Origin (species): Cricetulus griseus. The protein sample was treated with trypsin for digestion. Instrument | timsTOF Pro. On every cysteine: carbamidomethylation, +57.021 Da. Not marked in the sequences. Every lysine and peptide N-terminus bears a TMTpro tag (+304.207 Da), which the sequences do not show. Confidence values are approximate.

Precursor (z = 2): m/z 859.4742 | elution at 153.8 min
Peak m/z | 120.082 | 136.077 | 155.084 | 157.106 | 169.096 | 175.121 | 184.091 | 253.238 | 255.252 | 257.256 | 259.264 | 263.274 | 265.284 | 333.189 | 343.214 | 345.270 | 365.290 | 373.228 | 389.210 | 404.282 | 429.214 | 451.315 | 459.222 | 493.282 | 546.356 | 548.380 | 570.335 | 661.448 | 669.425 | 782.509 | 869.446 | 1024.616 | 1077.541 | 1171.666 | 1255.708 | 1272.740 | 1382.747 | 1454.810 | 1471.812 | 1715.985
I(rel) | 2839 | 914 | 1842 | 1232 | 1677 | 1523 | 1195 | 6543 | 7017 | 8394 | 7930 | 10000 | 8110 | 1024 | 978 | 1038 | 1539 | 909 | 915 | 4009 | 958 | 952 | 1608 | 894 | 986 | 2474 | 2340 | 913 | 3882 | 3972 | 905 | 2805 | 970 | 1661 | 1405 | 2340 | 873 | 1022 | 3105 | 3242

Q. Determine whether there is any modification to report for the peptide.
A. No, none to report.

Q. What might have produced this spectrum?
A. VPPAINQFTQALD
Confidence: very high, 99%

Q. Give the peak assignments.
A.
  404.28 b1+
  669.43 b4+
  782.51 b5+
  1024.62 b7+
  1171.67 b8+
  1272.74 b9+
  1471.81 b11+
  1255.71 b9-NH3+
  1454.81 b11-NH3+
  120.08 immonium F

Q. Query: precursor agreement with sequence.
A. Error in ppm: -1.9 (calculated m/z 859.4758).

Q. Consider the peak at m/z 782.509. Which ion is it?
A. The identity of the m/z 782.509 peak is b5+: the first 5 residues (VPPAI), charge 1+.